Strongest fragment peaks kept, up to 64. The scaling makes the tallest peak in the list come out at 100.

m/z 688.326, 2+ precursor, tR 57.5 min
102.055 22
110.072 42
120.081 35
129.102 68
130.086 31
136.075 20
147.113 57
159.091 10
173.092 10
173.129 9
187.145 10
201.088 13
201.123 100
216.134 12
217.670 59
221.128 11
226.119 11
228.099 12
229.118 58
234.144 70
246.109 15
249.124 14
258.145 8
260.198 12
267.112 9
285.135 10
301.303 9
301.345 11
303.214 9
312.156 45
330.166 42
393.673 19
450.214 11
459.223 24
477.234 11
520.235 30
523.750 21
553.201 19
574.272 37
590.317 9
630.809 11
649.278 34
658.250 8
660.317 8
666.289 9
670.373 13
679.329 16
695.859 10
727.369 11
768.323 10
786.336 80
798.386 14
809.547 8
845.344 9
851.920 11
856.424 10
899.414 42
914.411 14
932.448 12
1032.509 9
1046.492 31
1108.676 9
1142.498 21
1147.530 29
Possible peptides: {"DLTFLHEGNDSK": 0.99}
Formula: C59H90N16O22
Share of listed intensity explained: 71%
Bond coverage: 9 of 11
Organism: Mus musculus
Order not fixed by the main ion series: G8-D10
Ion assignments: y1 (147.113) | y2 (234.144) | y5 (520.235) | y6 (649.278) | y7 (786.336) | y7++ (393.673) | y8 (899.414) | y8++ (450.214) | y9 (1046.492) | y9++ (523.750) | y10 (1147.530) | y10++ (574.272) | y11++ (630.809) | b2 (229.118) | b3 (330.166) | b4 (477.234) | b5 (590.317) | b6 (727.369) | b7 (856.424) | y1-H2O (129.102) | y1-NH3 (130.086) | y2-H2O (216.134) | y7-H2O (768.323) | b3-H2O (312.156) | b4-H2O (459.223) | a2 (201.123) | int(TF-CO) (221.128) | int(TF) (249.124) | immonium E (102.055) | immonium H (110.072) | immonium F (120.081)

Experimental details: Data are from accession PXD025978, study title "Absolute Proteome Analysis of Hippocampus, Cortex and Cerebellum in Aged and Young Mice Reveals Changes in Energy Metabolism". Sample species: Mus musculus. Sample conditions: strain: C57BL/10J; extract: SDS lysate, MED FASP LysC and trypsin digest. Digestion enzyme: trypsin. Instrument = Q Exactive HF; fragmentation = HCD.